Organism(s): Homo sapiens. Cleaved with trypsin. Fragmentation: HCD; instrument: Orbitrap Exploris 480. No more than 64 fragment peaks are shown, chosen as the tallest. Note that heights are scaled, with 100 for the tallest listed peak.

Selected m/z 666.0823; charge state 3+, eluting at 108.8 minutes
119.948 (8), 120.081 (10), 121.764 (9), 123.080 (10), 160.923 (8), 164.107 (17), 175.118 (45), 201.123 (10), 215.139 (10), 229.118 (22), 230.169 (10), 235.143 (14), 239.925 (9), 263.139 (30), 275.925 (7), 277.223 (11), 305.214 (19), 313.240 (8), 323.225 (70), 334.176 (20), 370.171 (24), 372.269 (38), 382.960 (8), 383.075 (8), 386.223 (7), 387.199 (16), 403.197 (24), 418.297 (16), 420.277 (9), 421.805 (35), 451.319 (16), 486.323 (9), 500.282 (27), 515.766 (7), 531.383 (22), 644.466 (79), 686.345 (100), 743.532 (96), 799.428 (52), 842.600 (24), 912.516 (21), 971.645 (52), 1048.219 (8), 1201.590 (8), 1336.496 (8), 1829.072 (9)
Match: (+304.21)-LLIVVELLLGEIPDR
Assignment confidence: 0.99
PTMs: a TMTpro tag on the N-terminus
Backbone bonds with an ion: 12 of 14
From protein: 26S proteasome non-ATPase regulatory subunit 3 (PSMD3, O43242)
Residues: 331-345
Species: Homo sapiens
Observed mass: 1995.225 Da
Residues the ladder does not order: G10-E11, P13-D14
Explained peaks: 175.118 = y1 | 201.123 = internal VE-CO | 229.118 = internal VE | 305.214 = tag ion | 370.171 = y3-NH3 | 387.199 = y3 | 418.297 = b1 | 500.282 = y4 | 531.383 = b2 | 644.466 = b3 | 686.345 = y6 | 743.532 = b4 | 799.428 = y7 | 842.600 = b5 | 912.516 = y8 | 971.645 = b6